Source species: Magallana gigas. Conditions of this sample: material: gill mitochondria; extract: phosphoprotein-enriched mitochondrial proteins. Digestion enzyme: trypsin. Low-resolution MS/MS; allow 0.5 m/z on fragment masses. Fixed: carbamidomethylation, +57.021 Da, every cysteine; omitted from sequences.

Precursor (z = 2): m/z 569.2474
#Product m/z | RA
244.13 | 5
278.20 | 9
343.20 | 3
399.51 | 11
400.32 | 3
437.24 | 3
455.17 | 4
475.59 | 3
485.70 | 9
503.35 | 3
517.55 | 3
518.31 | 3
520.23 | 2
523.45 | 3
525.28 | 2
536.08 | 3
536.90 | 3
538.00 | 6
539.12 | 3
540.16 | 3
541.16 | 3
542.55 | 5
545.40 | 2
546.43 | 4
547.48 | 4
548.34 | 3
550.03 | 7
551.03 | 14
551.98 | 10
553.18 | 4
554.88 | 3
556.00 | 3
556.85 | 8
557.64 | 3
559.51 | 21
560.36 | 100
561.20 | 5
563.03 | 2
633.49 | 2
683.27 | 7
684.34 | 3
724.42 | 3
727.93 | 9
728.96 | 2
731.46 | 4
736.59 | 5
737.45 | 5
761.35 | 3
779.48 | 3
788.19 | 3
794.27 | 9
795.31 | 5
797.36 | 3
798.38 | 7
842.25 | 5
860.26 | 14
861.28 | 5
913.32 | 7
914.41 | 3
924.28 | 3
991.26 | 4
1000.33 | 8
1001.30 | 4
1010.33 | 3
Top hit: HSDDLYEMK
Confidence: high, 99%
Monoisotopic mass: 1136.4808 Da
Cleavages seen: 6 of 8
From protein: AAA+ ATPase domain-containing protein (A0A8W8JUX1)
Position in protein: 340-348
Explained peaks:
ion	m/z
y2	278.20
y6²⁺	399.51
b4	455.17
precursor-H2O²⁺	560.36
y5	683.27
y5 iso1	684.34
y6	798.38
b7-H2O	842.25
b7	860.26
b7 iso1	861.28
y7	913.32
y7 iso1	914.41
b8	991.26
y8	1000.33
y8 iso1	1001.30